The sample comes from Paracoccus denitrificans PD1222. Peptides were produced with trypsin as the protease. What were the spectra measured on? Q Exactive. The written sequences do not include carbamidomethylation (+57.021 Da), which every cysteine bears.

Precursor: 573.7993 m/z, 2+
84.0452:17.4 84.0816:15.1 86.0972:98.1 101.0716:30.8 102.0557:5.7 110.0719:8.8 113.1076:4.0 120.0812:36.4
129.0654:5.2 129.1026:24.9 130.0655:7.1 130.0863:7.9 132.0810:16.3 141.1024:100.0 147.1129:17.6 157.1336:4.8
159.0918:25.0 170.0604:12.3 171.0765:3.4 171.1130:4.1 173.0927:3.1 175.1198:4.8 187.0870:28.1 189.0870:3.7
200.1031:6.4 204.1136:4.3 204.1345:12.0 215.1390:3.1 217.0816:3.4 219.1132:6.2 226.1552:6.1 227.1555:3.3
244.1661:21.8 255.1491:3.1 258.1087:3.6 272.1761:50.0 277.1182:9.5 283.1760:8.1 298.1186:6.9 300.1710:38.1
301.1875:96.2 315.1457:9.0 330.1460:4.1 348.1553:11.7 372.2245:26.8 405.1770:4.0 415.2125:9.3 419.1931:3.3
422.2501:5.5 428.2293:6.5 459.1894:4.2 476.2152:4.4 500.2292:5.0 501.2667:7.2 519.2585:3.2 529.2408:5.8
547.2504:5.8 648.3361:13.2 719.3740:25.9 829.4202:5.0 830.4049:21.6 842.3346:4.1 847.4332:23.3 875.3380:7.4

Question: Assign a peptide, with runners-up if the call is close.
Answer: LWQAFEAPGK
Est. probability: 99%

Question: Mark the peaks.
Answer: imm(E-18) = 84.0452, imm(K-17) = 84.0816, imm(L/I) = 86.0972, imm(Q) = 101.0716, imm(E) = 102.0557, imm(F) = 120.0812, y1-18 = 129.1026, y1-17 = 130.0863, y1 = 147.1129, imm(W) = 159.0918, QA internal = 200.1031, y2 = 204.1345, AF internal = 219.1132, a2 = 272.1761, FE internal = 277.1182, y3-18 = 283.1760, b2 = 300.1710, y3 = 301.1875, WQ internal = 315.1457, AFE-18 internal = 330.1460, AFE internal = 348.1553, y4 = 372.2245, y8-18(2+) = 415.2125, AFEA internal = 419.1931, b3 = 428.2293, QAFE internal = 476.2152, y5 = 501.2667, y6 = 648.3361, y7 = 719.3740, y8-18 = 829.4202, y8-17 = 830.4049, y8 = 847.4332

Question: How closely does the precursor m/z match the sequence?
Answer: The m/z should be 573.8007 in theory, so the error is -2.5 ppm.

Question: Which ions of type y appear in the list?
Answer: y1, y2, y3, y4, y5, y6, y7 and y8.